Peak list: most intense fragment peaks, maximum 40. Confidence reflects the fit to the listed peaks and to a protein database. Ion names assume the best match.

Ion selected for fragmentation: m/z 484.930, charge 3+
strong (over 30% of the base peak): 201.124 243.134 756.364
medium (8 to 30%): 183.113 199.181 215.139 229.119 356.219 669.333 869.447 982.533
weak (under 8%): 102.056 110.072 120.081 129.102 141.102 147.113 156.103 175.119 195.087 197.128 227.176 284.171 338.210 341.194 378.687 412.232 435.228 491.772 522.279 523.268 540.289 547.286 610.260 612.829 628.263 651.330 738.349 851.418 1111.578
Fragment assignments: 102.06 (immonium E), 110.07 (immonium H), 129.10 (y1-H2O+), 147.11 (y1+), 195.09 (int(GH)), 199.18 (int(LL-CO)), 201.12 (a2+), 215.14 (int(LE-CO)), 227.18 (int(LL)), 229.12 (b2+), 243.13 (int(LE)), 284.17 (y2+), 338.21 (int(LLE-H2O)), 341.19 (y3+), 356.22 (int(LLE)), 378.69 (y7++), 412.23 (y4+), 435.23 (y8++), 491.77 (y9++), 523.27 (y5-NH3+), 540.29 (y5+), 547.29 (y10-H2O++), 612.83 (y11++), 669.33 (y6+), 738.35 (y7-H2O+), 756.36 (y7+), 869.45 (y8+), 982.53 (y9+), 1111.58 (y10+)
Proposed peptides:
1) DLLELLSEQAGHK 99%
Modified residues: none | Molecular formula: C63H105N17O22 | Calculated monoisotopic mass: 1451.7620 Da | Explained intensity: 91% | Backbone bonds with an ion: 11 of 12 | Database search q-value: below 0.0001 | Order not shown by the fragments: D1-L2

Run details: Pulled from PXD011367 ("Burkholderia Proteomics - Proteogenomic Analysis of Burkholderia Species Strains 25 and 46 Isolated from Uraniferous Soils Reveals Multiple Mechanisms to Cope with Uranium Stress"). Species of origin: Burkholderia sp. H5.7(2011). Proteolytic enzyme: trypsin. What were the spectra measured on? Q Exactive.